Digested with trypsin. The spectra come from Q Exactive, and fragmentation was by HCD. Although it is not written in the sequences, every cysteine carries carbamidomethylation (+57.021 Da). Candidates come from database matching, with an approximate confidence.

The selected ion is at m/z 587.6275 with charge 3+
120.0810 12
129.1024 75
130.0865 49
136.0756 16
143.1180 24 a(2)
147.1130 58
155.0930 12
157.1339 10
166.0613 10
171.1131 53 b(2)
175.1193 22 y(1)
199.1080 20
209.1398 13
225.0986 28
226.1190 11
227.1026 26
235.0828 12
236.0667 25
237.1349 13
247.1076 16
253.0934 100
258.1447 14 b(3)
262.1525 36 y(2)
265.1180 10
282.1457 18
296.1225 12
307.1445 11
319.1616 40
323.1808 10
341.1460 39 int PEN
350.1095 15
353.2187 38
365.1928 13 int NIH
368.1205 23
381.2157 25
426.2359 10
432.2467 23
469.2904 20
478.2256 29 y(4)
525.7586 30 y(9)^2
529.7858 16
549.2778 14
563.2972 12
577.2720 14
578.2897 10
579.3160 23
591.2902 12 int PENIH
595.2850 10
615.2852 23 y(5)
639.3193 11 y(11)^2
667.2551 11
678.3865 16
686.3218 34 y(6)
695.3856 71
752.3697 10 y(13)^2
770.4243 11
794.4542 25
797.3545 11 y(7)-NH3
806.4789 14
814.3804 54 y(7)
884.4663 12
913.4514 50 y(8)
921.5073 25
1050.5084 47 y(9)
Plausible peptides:
1. LGSPENIHVQAHSESR - 0.99
PTMs: none; Formula: C73H117N25O26; Monoisotopic mass: 1759.8602 Da; Intensity explained: 33%; Precursor neutral mass: 1759.861 Da